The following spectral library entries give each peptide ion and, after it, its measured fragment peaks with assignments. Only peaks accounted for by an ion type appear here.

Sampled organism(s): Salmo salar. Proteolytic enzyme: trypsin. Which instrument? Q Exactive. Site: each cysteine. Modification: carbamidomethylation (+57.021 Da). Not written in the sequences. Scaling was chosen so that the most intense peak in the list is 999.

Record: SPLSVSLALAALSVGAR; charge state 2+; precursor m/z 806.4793
157.10 189 a2
175.12 229 y1
185.09 218 b2
280.17 351 b3-H2O
298.18 303 b3
367.20 463 b4-H2O
385.21 233 b4
402.25 42 y4
466.26 224 b5-H2O
489.28 185 y5
553.30 33 b6-H2O
602.36 114 y6
673.40 266 y7
744.44 472 y8
857.52 465 y9
928.56 679 y10
1041.64 340 y11
1128.67 999 y12
1227.75 289 y13
1314.78 340 y14
1427.86 45 y15
Assignment confidence: near certain